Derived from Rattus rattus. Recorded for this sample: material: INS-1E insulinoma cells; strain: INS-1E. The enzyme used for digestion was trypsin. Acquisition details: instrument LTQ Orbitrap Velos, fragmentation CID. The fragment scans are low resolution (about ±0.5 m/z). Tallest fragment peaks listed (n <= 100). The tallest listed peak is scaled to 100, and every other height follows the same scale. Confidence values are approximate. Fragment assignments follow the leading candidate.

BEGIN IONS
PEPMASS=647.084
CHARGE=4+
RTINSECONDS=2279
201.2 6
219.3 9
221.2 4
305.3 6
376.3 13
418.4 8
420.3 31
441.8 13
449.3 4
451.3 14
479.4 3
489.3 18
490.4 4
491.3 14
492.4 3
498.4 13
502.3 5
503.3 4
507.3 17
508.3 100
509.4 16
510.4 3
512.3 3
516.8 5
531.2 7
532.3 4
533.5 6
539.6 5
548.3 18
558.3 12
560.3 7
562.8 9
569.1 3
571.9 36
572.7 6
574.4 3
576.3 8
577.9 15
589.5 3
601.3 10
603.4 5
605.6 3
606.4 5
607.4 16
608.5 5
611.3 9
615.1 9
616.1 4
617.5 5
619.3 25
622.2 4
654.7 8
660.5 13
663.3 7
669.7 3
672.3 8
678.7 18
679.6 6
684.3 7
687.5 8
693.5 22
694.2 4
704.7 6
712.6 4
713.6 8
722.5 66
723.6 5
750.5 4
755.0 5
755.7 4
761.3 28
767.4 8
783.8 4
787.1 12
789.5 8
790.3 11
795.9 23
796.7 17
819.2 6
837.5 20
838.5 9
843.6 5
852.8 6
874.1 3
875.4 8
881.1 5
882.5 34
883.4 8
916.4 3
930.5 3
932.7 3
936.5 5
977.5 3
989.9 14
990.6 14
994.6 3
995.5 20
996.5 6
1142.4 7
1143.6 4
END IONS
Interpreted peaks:
508.3 → y(2)
722.5 → y(4) or y(8)++
571.9 → b(7)++
882.5 → b(5)
795.9 → y(9)++
995.5 → b(6)
837.5 → y(5)
607.4 → y(3)
509.4 → y(2) M+1
989.9 → b(12)++
451.3 → y(1)
491.3 → b(2)
376.3 → b(1)
441.8 → b(5)++
787.1 → y(9)-H2O++
562.8 → b(7)-H2O++ or y(10)-H2O+++
838.5 → y(5) M+1
883.4 → b(5) M+1
875.4 → b(10)++
767.4 → b(4)
996.5 → b(6) M+1
608.5 → y(3) M+1
492.4 → b(2) M+1
Interpretation: (itraq8)-ADM(ox)EDLM(ox)SSK(itraq8)DDVGK(itraq8)
Confidence: firm
Mods: an iTRAQ 8-plex tag on the N-terminus, oxidation on M3, oxidation on M7, an iTRAQ 8-plex tag on K10 and an iTRAQ 8-plex tag on K15
Monoisotopic mass: 2584.3128 Da
Intensity explained: 44%
Backbone bonds with an ion: 10 of 14
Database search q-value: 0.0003
Protein: Myosin-10 (Myh10, Q9JLT0)
Observed mass: 2584.307 Da